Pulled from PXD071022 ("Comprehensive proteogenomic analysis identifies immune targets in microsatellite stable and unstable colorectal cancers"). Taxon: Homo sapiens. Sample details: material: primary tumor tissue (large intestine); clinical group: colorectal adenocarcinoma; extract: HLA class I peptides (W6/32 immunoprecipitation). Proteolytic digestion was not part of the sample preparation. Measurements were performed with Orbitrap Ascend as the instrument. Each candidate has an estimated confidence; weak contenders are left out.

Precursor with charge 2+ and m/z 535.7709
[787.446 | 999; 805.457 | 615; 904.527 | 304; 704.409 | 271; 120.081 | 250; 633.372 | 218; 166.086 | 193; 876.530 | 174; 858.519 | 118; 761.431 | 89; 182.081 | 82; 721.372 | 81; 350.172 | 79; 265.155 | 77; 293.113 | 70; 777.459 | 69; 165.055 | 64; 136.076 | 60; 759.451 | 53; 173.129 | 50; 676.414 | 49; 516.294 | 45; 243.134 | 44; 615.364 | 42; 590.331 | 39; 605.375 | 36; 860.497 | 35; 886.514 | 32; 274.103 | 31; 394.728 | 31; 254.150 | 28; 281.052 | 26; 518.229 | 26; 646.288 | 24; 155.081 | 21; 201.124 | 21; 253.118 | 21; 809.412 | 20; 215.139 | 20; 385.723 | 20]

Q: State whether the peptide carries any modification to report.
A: Nope.

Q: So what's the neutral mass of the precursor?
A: That works out to 1069.527 Da: (m/z − 1.00728) × 2.

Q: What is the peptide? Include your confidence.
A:
* KYGIQMPSF - confident, 99%

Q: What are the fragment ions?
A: imm(F) (120.081) | imm(Y) (136.076) | y1 (166.086) | y2 (253.118) | y3 (350.172) | b5 (590.331) | b6 (721.372)
Probable co-eluting peptide: RYLTVATVF [z=2] - y2 (265.155) | b5 (633.372) | b6 (704.409) | b7 (805.457) | b8 (904.527)